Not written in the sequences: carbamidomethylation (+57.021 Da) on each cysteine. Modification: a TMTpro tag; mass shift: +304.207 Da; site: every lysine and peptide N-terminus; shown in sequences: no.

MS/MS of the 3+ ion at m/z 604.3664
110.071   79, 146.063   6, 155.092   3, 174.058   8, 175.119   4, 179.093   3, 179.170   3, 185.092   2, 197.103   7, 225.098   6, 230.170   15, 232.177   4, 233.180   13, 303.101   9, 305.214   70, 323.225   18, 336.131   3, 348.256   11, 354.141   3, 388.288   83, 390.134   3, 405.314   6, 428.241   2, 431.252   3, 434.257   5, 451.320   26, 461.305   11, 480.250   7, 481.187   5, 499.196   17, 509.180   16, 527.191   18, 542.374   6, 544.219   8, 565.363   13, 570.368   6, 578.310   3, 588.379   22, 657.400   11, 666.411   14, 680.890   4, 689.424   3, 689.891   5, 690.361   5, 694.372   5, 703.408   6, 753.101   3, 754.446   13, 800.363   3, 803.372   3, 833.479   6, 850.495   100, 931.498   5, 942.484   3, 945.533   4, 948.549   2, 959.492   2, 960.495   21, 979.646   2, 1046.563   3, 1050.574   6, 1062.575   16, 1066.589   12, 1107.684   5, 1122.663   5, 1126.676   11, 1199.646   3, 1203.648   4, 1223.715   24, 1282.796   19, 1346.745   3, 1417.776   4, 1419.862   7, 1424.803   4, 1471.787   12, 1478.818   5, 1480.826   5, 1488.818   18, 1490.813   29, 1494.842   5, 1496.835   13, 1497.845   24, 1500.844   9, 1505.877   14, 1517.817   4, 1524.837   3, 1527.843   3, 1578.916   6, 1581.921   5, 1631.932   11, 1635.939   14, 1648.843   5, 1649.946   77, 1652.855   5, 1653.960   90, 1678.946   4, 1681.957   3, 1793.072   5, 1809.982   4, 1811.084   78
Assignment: EKLEDHK
Confidence: 90%
Modifications: only the fixed ones | Elemental formula: C62[13C]21H138N14[15N]6O23 | Mass error: +0.2 ppm | Share of listed intensity explained: 25% | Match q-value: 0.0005 | Protein: Signal-induced proliferation-associated 1 like 3 (Sipa1l3, F1LYG2) | Protein positions: 527-533 | Species: Rattus norvegicus | Order taken from the database: none
Peak labels: 110.071 is immonium H, 305.214 is tag ion, 434.257 is b1, 451.320 is y1, 570.368 is y2-H2O, 588.379 is y2, 680.890 is b6++, 689.424 is y6++, 703.408 is y3, 945.533 is y5, 979.646 is b3, 1223.715 is b5, 1811.084 is precursor

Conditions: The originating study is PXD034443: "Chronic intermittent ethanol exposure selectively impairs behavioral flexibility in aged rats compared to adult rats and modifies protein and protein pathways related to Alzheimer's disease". Taxon: Rattus norvegicus. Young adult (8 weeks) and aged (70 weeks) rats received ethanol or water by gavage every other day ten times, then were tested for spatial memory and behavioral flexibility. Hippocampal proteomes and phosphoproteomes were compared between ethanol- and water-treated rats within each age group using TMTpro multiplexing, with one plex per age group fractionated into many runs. Sample details: material: hippocampus; time: aged (70 weeks old at start); tmt mix: ethanol gavage and water gavage rats; fraction: 1. The digestion used trypsin. Which instrument? Q Exactive HF.